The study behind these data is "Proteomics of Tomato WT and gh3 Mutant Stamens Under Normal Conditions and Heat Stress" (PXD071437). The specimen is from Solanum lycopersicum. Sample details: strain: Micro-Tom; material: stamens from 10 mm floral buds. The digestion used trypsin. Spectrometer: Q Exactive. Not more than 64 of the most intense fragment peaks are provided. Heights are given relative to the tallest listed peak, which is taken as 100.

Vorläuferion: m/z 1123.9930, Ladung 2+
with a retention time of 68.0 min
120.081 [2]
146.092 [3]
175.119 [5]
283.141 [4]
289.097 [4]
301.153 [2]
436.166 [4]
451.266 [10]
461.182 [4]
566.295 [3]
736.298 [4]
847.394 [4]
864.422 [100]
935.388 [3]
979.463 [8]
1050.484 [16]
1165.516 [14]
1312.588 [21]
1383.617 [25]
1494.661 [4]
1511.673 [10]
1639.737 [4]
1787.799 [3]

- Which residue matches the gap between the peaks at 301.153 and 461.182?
  Between the peaks lies a gap of 160.029, matching cysteine (C) with carbamidomethylation, for which the residue mass is 160.031.

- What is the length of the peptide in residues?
  The peptide has 19 residues.

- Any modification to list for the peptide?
  Yes. Present: carbamidomethylation on C4.

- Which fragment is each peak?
  120.081 immonium F | 175.119 y1 | 283.141 b3-H2O | 289.097 internal QC(cam) | 301.153 b3 | 436.166 internal QC(cam)F | 451.266 y3 | 461.182 b4 | 566.295 y4 | 736.298 b6 | 847.394 y7-NH3 | 864.422 y7 | 979.463 y8 | 1050.484 y9 | 1165.516 y10 | 1312.588 y11 | 1383.617 y12 | 1494.661 y13-NH3 | 1511.673 y13 | 1639.737 y14

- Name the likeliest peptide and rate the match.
  ATQC(cam)FQQAFDADPSNDLYR
Probability: 99%
Other possibilities: none

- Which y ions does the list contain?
  y1, y3, y4, y7, y8, y9, y10, y11, y12, y13 and y14.

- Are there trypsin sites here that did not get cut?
  No site was missed.

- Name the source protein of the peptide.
  Mitochondrial import receptor subunit TOM20 (A0A3Q7F2H4), residues 105 to 123.

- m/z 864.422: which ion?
  The peak at m/z 864.422 belongs to y7, i.e. the last 7 residues (PSNDLYR), charge 1+.